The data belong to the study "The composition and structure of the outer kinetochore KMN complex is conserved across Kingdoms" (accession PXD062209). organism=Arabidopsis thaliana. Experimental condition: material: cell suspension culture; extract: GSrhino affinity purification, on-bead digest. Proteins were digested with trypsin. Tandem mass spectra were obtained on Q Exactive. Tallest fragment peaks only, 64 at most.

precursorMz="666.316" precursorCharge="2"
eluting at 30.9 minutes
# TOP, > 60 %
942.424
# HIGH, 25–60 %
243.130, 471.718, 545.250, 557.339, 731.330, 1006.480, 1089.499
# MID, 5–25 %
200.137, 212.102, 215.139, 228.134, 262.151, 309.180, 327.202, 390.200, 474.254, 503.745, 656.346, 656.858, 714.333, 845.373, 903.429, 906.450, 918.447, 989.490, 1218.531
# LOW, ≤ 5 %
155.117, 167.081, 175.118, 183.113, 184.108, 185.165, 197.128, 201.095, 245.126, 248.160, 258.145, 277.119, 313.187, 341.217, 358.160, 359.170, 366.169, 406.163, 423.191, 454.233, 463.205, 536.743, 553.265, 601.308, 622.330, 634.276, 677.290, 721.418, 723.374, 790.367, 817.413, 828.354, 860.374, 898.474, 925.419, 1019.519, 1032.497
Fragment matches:
y1 +R: 175.118
y2 +S: 262.151
y5 +NEE: 634.276
y6 +P: 731.330
y6 2+: 366.169
y7 +N: 845.373
y7 2+: 423.191
y8 +P: 942.424
y8 2+: 471.718
y9 +F: 1089.499
y9 2+: 545.250
y10 +E: 1218.531
b2 +IE: 243.130
b3 +F: 390.200
y2-NH3: 245.126
y7-NH3: 828.354
y8-NH3 2+: 463.205
y9-NH3 2+: 536.743
a2: 215.139
internal PN-CO: 184.108
internal PN: 212.102
internal EF: 277.119
internal FPN: 359.170
Assignment: IEFPNPNEESR
Assignment confidence: firm
Elemental formula: C57H86N16O21 | Share of listed intensity explained: 65% | Neutral mass: 1330.617 Da